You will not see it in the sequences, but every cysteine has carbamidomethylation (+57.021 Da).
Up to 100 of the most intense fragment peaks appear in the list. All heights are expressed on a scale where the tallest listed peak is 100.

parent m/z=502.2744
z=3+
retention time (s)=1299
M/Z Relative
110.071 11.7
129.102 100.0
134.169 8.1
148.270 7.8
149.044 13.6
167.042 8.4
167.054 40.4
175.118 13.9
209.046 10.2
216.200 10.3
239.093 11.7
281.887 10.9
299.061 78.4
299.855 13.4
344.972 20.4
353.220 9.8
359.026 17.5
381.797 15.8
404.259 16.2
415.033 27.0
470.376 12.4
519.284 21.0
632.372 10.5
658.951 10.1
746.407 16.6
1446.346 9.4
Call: LKEM[Oxidation]QLNLDKTR
Probability correct: 0.90
Modified residues: oxidation on M4
Calculated monoisotopic mass: 1503.8079 Da
Intensity explained: 17%
Backbone bonds with an ion: 5 of 11
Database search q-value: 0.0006
From protein: Periplasmic heavy metal sensor (NITMOv2_3763, A0A0K2GH25)
Residues: 82-93
Stretches of unproven order: L1-L6, K10-T11
Fragment annotation: y1 (175.118); b3-H2O (353.220); y3 (404.259); y4 (519.284); y5 (632.372); y6 (746.407)

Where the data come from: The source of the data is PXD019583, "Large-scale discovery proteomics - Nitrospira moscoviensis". The sample was obtained from Nitrospira moscoviensis. Sample details: run type: fraction series; strain: M-1; genome: NZ_CP011801.1; material: cells; medium: NOB mineral salts medium with nitrite; setting: membrane bioreactor, steady state; extract: soluble protein fraction, high pH reversed-phase fractionated; fraction: high pH fraction 5. Peptides were produced with trypsin as the protease. Spectra from Q Exactive.